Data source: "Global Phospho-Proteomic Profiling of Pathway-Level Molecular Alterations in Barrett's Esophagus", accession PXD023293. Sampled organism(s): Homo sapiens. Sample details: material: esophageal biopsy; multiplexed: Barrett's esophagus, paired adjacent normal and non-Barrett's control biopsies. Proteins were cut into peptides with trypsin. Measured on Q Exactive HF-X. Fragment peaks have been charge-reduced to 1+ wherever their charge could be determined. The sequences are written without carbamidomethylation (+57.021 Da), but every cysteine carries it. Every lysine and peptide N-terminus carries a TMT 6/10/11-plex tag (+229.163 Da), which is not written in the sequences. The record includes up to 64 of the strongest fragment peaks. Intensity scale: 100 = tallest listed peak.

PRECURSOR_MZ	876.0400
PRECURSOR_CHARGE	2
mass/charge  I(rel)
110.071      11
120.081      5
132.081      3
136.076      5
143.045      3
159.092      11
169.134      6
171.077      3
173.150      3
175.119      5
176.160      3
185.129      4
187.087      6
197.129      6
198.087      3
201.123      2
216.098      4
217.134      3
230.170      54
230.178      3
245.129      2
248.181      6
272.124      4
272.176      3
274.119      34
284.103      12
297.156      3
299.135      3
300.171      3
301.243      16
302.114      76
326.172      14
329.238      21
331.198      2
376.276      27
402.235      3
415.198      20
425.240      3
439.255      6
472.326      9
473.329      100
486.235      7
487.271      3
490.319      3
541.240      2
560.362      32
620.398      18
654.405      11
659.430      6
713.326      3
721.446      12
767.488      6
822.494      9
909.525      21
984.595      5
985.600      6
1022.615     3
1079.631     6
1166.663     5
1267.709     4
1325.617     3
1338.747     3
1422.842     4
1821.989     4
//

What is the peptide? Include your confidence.
VPVELPVEVPSK
Probability: 85%
Could also be: VPVELPVEVSPK - 10%
These differ by one swap of neighbours.

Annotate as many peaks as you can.
230.170 -> intact tag, 301.243 -> a1, 329.238 -> b1, 376.276 -> y1, 560.362 -> y3, 654.405 -> b4, 659.430 -> y4, 767.488 -> b5, 984.595 -> y7, 985.600 -> y7 iso1, 1422.842 -> y11

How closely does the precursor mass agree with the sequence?
Calc. m/z 876.0396, error +0.5 ppm.